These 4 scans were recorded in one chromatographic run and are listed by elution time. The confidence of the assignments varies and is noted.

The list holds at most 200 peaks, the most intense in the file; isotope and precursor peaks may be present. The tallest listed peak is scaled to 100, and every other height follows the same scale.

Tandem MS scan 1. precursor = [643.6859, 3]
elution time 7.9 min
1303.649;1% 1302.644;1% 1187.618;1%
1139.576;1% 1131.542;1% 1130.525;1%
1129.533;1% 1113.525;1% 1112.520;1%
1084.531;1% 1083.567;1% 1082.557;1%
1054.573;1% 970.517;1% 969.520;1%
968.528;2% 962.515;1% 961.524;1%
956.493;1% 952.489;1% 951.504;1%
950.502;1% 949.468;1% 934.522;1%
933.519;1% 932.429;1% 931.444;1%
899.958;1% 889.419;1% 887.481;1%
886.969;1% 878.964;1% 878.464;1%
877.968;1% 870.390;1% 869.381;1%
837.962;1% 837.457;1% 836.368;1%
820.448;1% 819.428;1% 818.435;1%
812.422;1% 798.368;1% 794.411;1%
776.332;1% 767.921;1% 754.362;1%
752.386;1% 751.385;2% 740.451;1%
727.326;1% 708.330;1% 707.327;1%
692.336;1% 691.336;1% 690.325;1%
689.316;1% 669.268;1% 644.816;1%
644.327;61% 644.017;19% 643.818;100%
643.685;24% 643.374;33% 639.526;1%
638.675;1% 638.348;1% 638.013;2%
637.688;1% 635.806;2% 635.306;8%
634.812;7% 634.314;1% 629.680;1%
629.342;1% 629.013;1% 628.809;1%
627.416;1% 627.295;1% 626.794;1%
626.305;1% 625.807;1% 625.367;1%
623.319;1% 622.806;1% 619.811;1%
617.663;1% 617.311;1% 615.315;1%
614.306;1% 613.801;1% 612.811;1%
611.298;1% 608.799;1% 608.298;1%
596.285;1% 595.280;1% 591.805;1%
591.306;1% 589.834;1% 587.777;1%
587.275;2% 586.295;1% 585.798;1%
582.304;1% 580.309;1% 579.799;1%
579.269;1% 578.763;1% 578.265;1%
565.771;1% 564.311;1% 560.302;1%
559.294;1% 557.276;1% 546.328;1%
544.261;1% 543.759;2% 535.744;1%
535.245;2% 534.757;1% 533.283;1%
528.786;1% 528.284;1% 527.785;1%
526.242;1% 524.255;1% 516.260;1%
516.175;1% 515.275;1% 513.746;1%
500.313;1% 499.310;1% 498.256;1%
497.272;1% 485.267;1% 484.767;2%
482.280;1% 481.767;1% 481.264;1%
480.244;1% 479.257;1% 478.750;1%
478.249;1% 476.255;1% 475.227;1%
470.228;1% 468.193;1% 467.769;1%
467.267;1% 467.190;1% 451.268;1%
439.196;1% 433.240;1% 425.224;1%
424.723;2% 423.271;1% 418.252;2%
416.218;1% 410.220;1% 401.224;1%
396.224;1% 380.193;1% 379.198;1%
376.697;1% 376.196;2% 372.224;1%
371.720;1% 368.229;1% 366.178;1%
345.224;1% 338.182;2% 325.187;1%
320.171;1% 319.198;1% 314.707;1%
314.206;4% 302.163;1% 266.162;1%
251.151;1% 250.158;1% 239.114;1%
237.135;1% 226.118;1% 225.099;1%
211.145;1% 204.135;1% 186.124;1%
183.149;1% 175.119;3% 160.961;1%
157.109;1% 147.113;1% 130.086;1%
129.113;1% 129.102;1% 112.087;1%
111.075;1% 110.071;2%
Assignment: THREVQPIPEDKPARR
P(correct): 99%
Monoisotopic mass: 1928.0340 Da
Error: +0.9 ppm
Explained intensity: 22%
Source protein: RNA helicase (Amuc_0452, B2UNH8)
Fragment assignments:
prec^3	643.685
prec^3 isotope	644.017
y5^2	314.206
y1	175.119
y8	968.528
b6^2	376.196
prec-NH3^3	638.013
imm. H	110.071
b7^2	424.723
y8^2	484.767
b6	751.385
b11	1302.644
b8	961.524
prec-NH3^3 isotope	638.348
internal VQP	325.187
y8-NH3	951.504
b11 isotope	1303.649
y5^2 isotope	314.707
b15^2	877.968
b8^2	481.264
prec-H2O^3	637.688
y4	499.310
b15^2 isotope	878.464
b7^2 isotope	425.224
y6^2	371.720
b6^2 isotope	376.697
b6 isotope	752.386
y8^2 isotope	485.267
imm. R-NH3	112.087
y10^2	589.834
b10-NH3^2	585.798
y4^2	250.158
y6^2 isotope	372.224
y1-H2O	157.109
b8^2 isotope	481.767
y8-NH3^2	476.255
b10-NH3^2 isotope	586.295
b10	1187.618
y13^2	767.921
b2	239.114
y14-NH3^2	837.457
y14-NH3^2 isotope	837.962
y4 isotope	500.313
imm. R	129.113
imm. H isotope	111.075
b15^2 2nd isotope	878.964
b4	524.255
y4-NH3	482.280
Probable second peptide in the scan: DDVHKMAQANR (2+, m/z 642.81): b4 467.190, y5 559.294, b5 595.280, y7 818.435

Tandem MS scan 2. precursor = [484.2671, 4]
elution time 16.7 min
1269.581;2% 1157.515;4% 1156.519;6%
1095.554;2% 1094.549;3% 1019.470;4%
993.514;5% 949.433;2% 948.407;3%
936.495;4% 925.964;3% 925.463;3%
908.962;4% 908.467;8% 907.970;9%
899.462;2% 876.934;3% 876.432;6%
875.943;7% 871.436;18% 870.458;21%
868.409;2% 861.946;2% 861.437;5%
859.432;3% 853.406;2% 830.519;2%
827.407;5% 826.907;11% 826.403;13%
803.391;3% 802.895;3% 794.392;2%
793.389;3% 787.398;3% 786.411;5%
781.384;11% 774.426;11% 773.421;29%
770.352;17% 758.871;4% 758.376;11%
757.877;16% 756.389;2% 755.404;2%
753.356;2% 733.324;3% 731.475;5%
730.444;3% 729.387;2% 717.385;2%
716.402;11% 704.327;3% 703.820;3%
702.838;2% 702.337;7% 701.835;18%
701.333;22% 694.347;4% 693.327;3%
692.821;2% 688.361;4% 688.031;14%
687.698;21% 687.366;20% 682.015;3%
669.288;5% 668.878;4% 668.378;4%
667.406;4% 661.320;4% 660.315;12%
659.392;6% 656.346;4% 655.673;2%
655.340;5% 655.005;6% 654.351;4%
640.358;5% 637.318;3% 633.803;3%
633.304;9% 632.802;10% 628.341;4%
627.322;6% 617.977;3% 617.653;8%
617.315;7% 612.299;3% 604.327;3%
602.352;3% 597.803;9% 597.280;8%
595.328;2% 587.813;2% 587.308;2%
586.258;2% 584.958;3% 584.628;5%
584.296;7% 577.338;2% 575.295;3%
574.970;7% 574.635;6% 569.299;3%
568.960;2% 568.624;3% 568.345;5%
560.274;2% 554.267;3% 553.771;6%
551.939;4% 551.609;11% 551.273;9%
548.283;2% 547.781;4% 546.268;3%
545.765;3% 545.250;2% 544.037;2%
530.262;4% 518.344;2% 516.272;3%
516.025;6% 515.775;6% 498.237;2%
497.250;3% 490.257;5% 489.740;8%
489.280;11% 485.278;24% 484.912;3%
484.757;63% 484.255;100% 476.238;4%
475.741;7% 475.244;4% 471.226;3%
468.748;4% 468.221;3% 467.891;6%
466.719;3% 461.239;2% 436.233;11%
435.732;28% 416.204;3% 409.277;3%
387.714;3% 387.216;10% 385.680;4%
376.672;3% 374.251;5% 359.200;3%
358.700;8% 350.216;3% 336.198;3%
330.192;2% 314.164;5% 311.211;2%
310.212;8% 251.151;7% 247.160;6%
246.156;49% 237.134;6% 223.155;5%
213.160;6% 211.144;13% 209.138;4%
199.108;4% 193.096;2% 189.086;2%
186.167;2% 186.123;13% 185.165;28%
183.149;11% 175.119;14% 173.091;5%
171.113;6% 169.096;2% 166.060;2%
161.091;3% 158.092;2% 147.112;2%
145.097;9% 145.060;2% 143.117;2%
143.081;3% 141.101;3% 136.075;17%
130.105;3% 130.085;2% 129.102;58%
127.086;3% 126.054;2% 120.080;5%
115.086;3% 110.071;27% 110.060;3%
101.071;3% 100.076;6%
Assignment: VIGSNQKLTGYGGGLDAKR
P(correct): 98%
Monoisotopic mass: 1933.0381 Da
Error: +0.6 ppm
Explained intensity: 17%
Source protein: Methylated-DNA--protein-cysteine methyltransferase (Amuc_1567, B2ULK1)
Fragment assignments:
y8	773.421
a2	185.165
imm. Y	136.075
y1	175.119
y4	489.280
y8 isotope	774.426
y7	716.402
y8^2	387.216
y7^2	358.700
y17^3 isotope	574.970
y6	659.392
y17^3	574.635
b2	213.160
y17^2	861.437
y10	993.514
y3	374.251
y13^2	668.378
y9^2	468.748
y13^2 isotope	668.878
y9	936.495
y11^2	547.781
y8^2 isotope	387.714
y12^2	604.327
y11	1094.549
y10^2	497.250
y5	602.352
y7^2 isotope	359.200
imm. Q	101.071
y11^2 isotope	548.283
y8-H2O	755.404
y17^2 isotope	861.946
y8-NH3	756.389
a2 isotope	186.167
b18^3	587.308
y11 isotope	1095.554
y12-H2O^2	595.328
y6^2	330.192
y1-NH3	158.092

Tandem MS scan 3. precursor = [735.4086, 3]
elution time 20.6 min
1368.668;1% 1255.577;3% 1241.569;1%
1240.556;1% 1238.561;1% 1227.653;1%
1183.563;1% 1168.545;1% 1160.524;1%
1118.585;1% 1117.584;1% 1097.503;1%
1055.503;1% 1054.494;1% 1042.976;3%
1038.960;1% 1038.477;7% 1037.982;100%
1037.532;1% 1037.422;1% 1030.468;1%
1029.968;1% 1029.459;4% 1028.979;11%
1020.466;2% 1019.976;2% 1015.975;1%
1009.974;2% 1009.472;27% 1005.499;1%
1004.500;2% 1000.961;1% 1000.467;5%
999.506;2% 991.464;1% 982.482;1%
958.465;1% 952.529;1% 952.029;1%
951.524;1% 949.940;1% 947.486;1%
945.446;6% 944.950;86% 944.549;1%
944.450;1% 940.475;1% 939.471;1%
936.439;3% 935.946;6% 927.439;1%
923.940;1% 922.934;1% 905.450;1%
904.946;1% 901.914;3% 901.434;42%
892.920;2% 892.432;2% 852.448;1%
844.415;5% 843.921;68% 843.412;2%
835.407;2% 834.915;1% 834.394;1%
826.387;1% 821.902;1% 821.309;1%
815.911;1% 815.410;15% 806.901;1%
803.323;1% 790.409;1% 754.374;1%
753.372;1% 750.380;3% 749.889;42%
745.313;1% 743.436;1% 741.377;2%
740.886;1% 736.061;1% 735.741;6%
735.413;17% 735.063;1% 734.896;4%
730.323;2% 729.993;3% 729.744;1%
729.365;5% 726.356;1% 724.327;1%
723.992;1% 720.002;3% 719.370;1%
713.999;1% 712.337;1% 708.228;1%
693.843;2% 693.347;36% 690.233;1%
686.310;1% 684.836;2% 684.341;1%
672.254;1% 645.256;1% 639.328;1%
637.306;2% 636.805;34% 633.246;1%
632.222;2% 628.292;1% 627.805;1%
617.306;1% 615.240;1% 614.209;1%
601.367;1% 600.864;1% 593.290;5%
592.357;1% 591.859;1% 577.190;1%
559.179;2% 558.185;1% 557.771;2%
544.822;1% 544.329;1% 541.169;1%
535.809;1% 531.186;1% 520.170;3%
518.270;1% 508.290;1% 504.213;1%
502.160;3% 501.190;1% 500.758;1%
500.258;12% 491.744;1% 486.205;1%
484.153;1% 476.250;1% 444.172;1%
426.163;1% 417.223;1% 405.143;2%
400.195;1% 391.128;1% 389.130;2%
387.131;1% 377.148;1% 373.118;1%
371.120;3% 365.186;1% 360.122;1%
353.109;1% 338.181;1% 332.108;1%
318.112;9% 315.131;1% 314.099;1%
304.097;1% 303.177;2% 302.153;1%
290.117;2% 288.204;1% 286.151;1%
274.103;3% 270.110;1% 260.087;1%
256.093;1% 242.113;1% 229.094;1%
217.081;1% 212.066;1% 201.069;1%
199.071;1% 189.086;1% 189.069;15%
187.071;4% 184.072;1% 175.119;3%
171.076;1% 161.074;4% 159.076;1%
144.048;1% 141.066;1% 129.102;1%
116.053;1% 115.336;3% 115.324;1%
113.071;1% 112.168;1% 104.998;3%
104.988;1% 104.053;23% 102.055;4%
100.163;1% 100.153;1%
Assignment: VGRYKINQKLGLDTSLDQR
P(correct): 60%
Fragment assignments:
prec^3	735.413
prec^3 isotope	735.741
y1	175.119
y2	303.177
y9	1004.500
a2	129.102
b17^2	951.524
b10^2	600.864
y10	1117.584
b17^2 isotope	952.029
y6	719.370
y7	834.394
b10-H2O^2	591.859
y9 isotope	1005.499
b10^2 isotope	601.367
b10-H2O^2 isotope	592.357
b13^2	743.436
y3-H2O	400.195
b9-NH3^2	535.809
b17^2 2nd isotope	952.529
y10 isotope	1118.585
y2-NH3	286.151
y8	947.486
Probable second peptide in the scan: MGESDGMLISADRNPNTNGAR (3+, m/z 736.00): b2 189.069, b3 318.112, b4 405.143, y4 417.223, y5 518.270, b5 520.170, b6 577.190, b7 708.228, y7 729.365, y8 843.412, y9 999.506

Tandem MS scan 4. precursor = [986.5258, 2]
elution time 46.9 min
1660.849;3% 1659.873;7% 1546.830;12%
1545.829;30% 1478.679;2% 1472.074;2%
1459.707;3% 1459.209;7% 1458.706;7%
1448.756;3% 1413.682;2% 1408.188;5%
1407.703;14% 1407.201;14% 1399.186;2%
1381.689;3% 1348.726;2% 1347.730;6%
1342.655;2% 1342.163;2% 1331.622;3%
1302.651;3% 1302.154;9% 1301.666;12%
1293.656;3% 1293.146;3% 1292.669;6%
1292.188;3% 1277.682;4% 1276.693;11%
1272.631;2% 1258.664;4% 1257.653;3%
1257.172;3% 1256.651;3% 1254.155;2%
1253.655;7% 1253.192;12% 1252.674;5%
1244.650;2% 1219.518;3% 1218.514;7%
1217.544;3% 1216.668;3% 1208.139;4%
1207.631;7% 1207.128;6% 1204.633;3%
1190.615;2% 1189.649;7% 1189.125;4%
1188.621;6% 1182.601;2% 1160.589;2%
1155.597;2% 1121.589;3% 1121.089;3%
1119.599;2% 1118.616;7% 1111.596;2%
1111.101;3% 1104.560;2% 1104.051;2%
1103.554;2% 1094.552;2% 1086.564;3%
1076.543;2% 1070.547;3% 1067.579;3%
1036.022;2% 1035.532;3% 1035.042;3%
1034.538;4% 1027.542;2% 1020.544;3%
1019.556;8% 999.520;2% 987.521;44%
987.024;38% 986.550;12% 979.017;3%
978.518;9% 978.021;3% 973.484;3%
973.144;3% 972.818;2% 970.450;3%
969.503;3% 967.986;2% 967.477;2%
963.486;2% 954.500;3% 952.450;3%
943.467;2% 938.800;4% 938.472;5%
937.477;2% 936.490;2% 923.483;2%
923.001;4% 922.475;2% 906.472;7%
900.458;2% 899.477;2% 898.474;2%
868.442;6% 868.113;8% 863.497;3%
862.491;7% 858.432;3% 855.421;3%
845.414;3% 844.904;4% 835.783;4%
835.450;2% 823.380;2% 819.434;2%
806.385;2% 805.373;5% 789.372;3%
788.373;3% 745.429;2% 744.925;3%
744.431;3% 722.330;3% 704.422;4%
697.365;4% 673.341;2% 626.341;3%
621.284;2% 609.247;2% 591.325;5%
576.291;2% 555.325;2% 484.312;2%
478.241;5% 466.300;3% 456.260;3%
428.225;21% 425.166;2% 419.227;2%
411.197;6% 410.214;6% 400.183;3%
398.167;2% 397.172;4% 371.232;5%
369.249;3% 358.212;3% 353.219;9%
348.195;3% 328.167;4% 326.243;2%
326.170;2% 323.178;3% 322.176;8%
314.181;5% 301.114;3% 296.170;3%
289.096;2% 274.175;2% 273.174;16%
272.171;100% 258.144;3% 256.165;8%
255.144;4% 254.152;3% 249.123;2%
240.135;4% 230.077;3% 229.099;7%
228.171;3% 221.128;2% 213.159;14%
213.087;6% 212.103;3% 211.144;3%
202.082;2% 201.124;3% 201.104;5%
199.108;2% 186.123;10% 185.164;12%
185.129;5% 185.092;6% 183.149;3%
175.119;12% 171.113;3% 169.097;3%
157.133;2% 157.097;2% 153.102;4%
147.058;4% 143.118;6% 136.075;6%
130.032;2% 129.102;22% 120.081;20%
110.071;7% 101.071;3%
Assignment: FRSLLSMTNLERFTTR
P(correct): 90%
Monoisotopic mass: 1971.0360 Da
Error: +0.5 ppm
Explained intensity: 5%
Source protein: Putative ABC transporter ATP-binding protein YbhF (ybhF, A0A6N2TM04)
Fragment assignments:
imm. F	120.081
y1	175.119
b11	1292.669
b6	704.422
b12	1448.756
prec-NH3^2	978.021
b7	835.450
y9-H2O	1119.599
b8	936.490

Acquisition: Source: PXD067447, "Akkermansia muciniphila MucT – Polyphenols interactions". The sample originates from Akkermansia muciniphila ATCC BAA-835. The peptides result from digestion with trypsin. Instrument = Orbitrap Exploris 480; fragmentation = HCD.